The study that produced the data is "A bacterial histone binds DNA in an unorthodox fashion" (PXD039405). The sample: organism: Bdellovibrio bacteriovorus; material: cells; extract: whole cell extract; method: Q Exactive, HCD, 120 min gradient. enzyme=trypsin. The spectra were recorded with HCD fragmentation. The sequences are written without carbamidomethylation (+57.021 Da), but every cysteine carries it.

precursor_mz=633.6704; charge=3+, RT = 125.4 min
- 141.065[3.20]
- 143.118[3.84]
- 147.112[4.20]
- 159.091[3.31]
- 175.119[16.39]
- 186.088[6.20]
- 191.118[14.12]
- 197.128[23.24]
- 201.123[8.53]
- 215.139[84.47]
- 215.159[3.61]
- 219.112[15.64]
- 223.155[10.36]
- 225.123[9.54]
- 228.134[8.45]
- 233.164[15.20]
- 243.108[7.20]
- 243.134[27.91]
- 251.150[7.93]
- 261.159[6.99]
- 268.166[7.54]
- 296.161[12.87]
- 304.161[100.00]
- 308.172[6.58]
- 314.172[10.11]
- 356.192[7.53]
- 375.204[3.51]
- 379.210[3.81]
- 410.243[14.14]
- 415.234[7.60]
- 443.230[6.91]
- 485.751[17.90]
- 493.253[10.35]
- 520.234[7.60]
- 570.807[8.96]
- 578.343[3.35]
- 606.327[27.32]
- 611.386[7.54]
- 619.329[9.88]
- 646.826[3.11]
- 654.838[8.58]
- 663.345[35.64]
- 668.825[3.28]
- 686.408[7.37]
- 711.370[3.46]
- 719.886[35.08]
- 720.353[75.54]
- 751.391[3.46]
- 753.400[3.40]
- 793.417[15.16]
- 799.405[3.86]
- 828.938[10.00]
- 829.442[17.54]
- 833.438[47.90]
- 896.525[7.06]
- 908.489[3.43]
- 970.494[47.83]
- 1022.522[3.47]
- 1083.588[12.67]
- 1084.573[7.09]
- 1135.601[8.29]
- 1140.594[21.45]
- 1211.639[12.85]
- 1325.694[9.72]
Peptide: ELAFLNAGLHISLTDER [99%]
Modifications: none; Elemental formula: C84H135N23O27; Monoisotopic mass: 1897.9898 Da; Precursor error: -0.2 ppm; Organism: Bdellovibrio bacteriovorus; Measured neutral mass: 1897.989 Da; Residues the ladder does not order: E1-L2, S12-L13, T14-D15
Identified fragments: 175.119 (y1), 304.161 (y2), 520.234 (y4), 720.353 (y6), 833.438 (y7), 970.494 (y8), 485.751 (y8++), 1083.588 (y9), 1140.594 (y10), 570.807 (y10++), 1211.639 (y11), 606.327 (y11++), 1325.694 (y12), 663.345 (y12++), 719.886 (y13++), 793.417 (y14++), 828.938 (y15++), 243.134 (b2), 314.172 (b3), 711.370 (y13-NH3++), 225.123 (b2-H2O), 296.161 (b3-H2O), 443.230 (b4-H2O), 799.405 (b8-NH3), 215.139 (a2), 186.088 (internal NA), 191.118 (internal AF-CO), 201.123 (internal IS), 219.112 (internal AF), 223.155 (internal LH-CO), 228.134 (internal LN), 233.164 (internal FL-CO), 243.108 (internal NAG), 251.150 (internal LH), 261.159 (internal FL), 308.172 (internal GLH), 356.192 (internal LNAG), 375.204 (internal FLN), 379.210 (internal AGLH), 829.442 (y15++ M+1)